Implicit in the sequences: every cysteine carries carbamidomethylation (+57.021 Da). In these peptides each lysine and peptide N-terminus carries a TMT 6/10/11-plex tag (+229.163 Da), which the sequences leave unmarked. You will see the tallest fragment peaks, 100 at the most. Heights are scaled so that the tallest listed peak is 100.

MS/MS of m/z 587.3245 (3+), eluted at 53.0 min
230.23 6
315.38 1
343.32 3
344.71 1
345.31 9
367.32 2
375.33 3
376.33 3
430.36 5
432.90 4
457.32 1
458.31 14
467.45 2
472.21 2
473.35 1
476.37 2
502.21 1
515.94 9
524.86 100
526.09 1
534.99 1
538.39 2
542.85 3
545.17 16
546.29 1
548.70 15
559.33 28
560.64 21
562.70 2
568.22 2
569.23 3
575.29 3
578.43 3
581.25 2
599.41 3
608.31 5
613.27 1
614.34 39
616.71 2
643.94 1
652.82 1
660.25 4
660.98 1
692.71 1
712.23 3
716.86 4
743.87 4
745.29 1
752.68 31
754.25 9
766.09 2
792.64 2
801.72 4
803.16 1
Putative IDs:
1. LSDS(ph)PSMKK	0.99
Modified residues: phosphorylation on S4; Elemental formula: C65[13C]12H134N14[15N]3O24PS; Backbone bonds with an ion: 7 of 8; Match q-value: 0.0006; Protein: Polymerase delta-interacting protein 3 (POLDIP3, Q9BY77); Position in protein: 365-373; Observed mass: 1758.952 Da; Stretches of unproven order: P5-S6
Annotated peaks: y1 +K 376.33, y2^2+ +K 367.32, y3^2+ +M 432.90, y5^2+ +PS 524.86, y6^2+ +S(ph) 608.31, b1 +L 343.32, b2 +S 430.36, b4 +DS(ph) 712.23, y5-H2O^2+ 515.94, y6-H3PO4^2+ 559.33, y6-H2O^2+ 599.41, b4-H3PO4 614.34

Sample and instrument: The biological source of the sample is Homo sapiens. The study examines how short (3 h) amino acid withdrawal remodels the phosphoproteome of cytosolic and nuclear fractions of HEK293T cells. Fractionated samples from fed and starved cells were combined by TMT labelling, enriched for phosphopeptides and split into high-pH fractions. Conditions of this sample: strain: HEK293T; material: cells; extract: phosphopeptide enrichment (Fe-NTA); fraction: 1. Cleavage enzyme: trypsin. Peptides were fragmented with CID and the spectra were recorded on Orbitrap Fusion Lumos. Fragment masses are of low resolution, good to about 0.5 m/z.